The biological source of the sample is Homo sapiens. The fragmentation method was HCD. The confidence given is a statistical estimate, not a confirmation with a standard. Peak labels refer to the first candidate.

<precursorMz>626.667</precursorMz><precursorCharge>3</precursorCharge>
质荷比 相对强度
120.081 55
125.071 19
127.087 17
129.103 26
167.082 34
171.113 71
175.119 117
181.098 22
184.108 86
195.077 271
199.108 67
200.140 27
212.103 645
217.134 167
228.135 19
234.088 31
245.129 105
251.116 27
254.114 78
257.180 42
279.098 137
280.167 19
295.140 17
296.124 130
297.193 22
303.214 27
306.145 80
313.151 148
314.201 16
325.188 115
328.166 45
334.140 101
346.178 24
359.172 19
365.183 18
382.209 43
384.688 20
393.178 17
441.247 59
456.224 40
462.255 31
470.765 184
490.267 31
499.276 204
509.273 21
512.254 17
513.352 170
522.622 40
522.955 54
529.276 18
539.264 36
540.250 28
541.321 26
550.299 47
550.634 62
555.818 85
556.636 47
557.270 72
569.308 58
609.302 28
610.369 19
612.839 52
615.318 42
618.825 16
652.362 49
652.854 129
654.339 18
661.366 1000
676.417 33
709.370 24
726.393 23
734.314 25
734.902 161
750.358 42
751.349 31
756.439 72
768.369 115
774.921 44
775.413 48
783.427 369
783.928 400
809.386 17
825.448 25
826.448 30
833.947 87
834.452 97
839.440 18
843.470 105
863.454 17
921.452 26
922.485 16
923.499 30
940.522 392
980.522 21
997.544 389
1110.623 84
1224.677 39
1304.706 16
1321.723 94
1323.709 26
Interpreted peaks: imm F at 120.081; LG internal at 171.113; y1 at 175.119; PT-18 internal at 181.098; a2 at 184.108; b2-17 at 195.077; PT internal at 199.108; y3-17^2+ at 200.140; b2 at 212.103; PF-28 internal at 217.134; NL internal at 228.135; PF internal at 245.129; y4^2+ at 257.180; b3-18 at 295.140; b3-17 at 296.124; y2 at 303.214; b3 at 313.151; y5^2+ at 314.201; PNL internal at 325.188; TPF-18 internal at 328.166; TPF internal at 346.178; FPN internal at 359.172; PNLG internal at 382.209; b4-17 at 393.178; PFPN internal at 456.224; y8-17^2+ at 462.255; y8^2+ at 470.765; y9-18^2+ at 490.267; y9^2+ at 499.276; y4 at 513.352; y14^3+ at 522.622; y14^3+ isotope at 522.955; a5 at 529.276; b5-18 at 539.264; b5-17 at 540.250; y10^2+ at 555.818; b5 at 557.270; PFPNL internal at 569.308; y5-17 at 610.369; y11^2+ at 612.839; y12-18^2+ at 652.362; y12-17^2+ at 652.854; y12^2+ at 661.366; y13-17^2+ at 726.393; y13^2+ at 734.902; b7-18 at 750.358; b7-17 at 751.349; y6 at 756.439; b7 at 768.369; y14-17^2+ at 774.921; y14^2+ at 783.427; y14^2+ isotope at 783.928; y7-17 at 826.448; y15^2+ at 833.947; y15^2+ isotope at 834.452; y7 at 843.470; b9-17 at 921.452; y8-17 at 923.499; y8 at 940.522; y9-17 at 980.522; y9 at 997.544; y10 at 1110.623; y11 at 1224.677; y12-17 at 1304.706; y12 at 1321.723
Candidate peptides:
1. NPTPFPNLGPSENPLKR | secure
Calculated mass: 1876.9795 Da | Species: Homo sapiens | Residues whose order the peaks leave open: N1-P2, P14-L15